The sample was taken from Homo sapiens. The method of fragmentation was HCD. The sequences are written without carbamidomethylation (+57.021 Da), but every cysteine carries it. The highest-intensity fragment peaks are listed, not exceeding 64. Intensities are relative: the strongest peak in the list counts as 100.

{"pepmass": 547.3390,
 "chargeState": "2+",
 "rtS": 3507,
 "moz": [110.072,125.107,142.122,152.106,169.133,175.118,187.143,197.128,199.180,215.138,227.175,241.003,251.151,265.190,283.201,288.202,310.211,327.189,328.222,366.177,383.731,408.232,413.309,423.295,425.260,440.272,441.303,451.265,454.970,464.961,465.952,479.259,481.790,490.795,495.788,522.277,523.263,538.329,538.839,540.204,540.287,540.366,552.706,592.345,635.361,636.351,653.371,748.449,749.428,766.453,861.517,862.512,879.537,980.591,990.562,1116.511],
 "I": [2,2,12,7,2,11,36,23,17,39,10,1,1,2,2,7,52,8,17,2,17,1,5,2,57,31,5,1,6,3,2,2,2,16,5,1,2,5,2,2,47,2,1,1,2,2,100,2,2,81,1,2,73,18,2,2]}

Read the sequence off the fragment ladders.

The precursor at m/z 547.3390, charge 2+, has a neutral mass of 1092.663 Da.

Take water plus a proton (19.018) as the start and read the y series from the C-terminus:
y1 175.118: +156.100 = R
y2 288.202: +113.084 = L/I
y3 425.260: +137.058 = H
y4 540.287: +115.027 = D
y5 653.371: +113.084 = L/I
y6 766.453: +113.082 = L/I
y7 879.537: +113.084 = L/I
y8 980.591: +101.054 = T
MH+ exceeds the last y ion by 113.08, corresponding to L/I

b ions in order from the N-terminus, measured from a proton (1.007):
b2 215.138: +214.131 = possibly L/I + T
b3 328.222: +113.084 = L/I
b4 441.303: +113.081 = L/I

This spectrum was matched to LTLLLDHLR, which has a computed mass of 1092.666 Da. Telling L from I takes more than these masses.

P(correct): 99%
Annotated peaks: {"y1+": 175.118, "y2+": 288.202, "y3+": 425.260, "y4+": 540.287, "y5+": 653.371, "y5++": 327.189, "y6+": 766.453, "y6++": 383.731, "y7+": 879.537, "y7++": 440.272, "y8+": 980.591, "y8++": 490.795, "b2+": 215.138, "b3+": 328.222, "b4+": 441.303, "y3-NH3+": 408.232, "y4-H2O+": 522.277, "y4-NH3+": 523.263, "y5-H2O+": 635.361, "y6-H2O+": 748.449, "y6-NH3+": 749.428, "y7-NH3+": 862.512, "y8-H2O++": 481.790, "b2-H2O+": 197.128, "b3-H2O+": 310.211, "b4-H2O+": 423.295, "a2+": 187.143, "a4+": 413.309, "prec-H2O++": 538.329, "internal-LL-CO": 199.180, "internal-LL": 227.175, "internal-HL": 251.151, "internal-LDH": 366.177, "internal-LLDH": 479.259, "immonium H": 110.072}